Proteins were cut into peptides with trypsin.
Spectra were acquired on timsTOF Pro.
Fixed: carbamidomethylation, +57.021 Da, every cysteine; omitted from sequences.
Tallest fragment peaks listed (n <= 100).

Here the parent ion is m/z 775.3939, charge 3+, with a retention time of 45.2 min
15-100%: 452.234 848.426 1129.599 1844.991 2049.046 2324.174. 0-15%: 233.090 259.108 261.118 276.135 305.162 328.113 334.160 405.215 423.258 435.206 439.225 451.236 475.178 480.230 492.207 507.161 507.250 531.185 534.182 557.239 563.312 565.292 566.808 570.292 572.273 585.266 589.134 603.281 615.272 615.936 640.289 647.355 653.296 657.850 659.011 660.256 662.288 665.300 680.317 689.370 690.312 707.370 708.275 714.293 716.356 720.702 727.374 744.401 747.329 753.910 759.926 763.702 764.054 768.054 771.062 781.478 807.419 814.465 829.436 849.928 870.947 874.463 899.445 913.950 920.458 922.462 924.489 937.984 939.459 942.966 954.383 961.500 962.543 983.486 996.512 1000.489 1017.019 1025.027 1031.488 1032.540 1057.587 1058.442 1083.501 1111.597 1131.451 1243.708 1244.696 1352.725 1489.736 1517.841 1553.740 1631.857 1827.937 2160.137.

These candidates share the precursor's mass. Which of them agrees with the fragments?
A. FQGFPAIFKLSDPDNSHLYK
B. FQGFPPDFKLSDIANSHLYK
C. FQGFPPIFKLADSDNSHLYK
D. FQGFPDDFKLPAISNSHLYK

Which one? D, FQGFPDDFKLPAISNSHLYK.

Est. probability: 0.99
Identified fragments:
1844.991 → y(16)
2049.046 → y(18)
2324.174 → prec
848.426 → y(7)
1129.599 → y(10)
276.135 → b(2)
480.230 → b(4)
1827.937 → y(16)-NH3
716.356 → PDDFKL internal
996.512 → y(17)++
1111.597 → y(10)-H2O
1517.841 → y(13)
1025.027 → y(18)++
328.113 → PDD internal
647.355 → y(5)
603.281 → PDDFK internal
1032.540 → y(9)
259.108 → b(2)-NH3
423.258 → y(3)
570.292 → PAISNS internal
942.966 → b(17)-NH3++
954.383 → b(8)
874.463 → y(15)++
961.500 → y(8)
305.162 → a(3)